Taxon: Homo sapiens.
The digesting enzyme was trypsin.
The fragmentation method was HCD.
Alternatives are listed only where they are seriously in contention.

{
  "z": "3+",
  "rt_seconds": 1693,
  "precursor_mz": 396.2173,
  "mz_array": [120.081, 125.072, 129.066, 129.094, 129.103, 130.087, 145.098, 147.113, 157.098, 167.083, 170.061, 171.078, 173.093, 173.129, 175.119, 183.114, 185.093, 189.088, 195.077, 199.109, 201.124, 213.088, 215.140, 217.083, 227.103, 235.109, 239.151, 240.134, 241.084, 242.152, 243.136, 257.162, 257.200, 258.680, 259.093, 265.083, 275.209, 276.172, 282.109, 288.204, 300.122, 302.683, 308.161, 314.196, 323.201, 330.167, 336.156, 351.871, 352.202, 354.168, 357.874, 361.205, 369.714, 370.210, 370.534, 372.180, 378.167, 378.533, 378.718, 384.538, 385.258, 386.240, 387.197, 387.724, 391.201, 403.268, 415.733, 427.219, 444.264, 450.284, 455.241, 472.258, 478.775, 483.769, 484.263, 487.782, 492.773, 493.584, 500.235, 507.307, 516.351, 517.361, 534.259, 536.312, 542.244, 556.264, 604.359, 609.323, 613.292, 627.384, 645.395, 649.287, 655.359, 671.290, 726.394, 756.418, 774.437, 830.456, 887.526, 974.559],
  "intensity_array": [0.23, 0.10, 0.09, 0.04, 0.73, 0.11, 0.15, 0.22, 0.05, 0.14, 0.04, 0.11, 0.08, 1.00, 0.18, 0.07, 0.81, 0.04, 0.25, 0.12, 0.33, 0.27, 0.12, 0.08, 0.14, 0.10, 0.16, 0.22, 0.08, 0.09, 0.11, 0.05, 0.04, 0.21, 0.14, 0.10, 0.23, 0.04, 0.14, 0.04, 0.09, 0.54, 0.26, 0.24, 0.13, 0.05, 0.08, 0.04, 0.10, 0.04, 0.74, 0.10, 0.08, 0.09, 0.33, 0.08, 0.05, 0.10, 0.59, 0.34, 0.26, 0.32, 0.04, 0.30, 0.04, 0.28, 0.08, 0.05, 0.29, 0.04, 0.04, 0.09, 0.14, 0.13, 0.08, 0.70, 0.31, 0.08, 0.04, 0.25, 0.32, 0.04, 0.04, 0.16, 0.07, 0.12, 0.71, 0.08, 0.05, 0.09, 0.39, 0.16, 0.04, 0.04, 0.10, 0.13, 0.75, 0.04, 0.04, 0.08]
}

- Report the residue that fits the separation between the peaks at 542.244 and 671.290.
  The spacing comes out at 129.046. That corresponds to glutamate (E), residue mass 129.043.

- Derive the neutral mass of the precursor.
  The calculation (m/z − 1.00728) × 3 returns 1185.630 Da.

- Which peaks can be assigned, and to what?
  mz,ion
147.113,y1
275.209,y2
403.268,y3
516.351,y4
258.680,y4^2
645.395,y5
323.201,y5^2
774.437,y6
387.724,y6^2
887.526,y7
444.264,y7^2
974.559,y8
487.782,y8^2
536.312,y9^2
357.874,y9^3
213.088,b2
300.122,b3
542.244,b5
671.290,b6
129.103,y1-H2O
130.087,y1-NH3
257.200,y2-H2O
385.258,y3-H2O
386.240,y3-NH3
627.384,y5-H2O
314.196,y5-H2O^2
756.418,y6-H2O
378.718,y6-H2O^2
478.775,y8-H2O^2
195.077,b2-H2O
282.109,b3-H2O
185.093,a2
173.129,internal SL-CO
183.114,internal SL-H2O
201.124,internal SL
215.140,internal LE-CO
241.084,internal EE-H2O
242.152,internal IQ
243.136,internal LE
257.162,internal QK
259.093,internal EE
330.167,internal SLE
354.168,internal LEE-H2O
372.180,internal LEE
427.219,internal PSLE
500.235,internal EEIQ
556.264,internal PSLEE

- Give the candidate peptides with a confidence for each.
  DPSLEEIQKK [confident, 99%]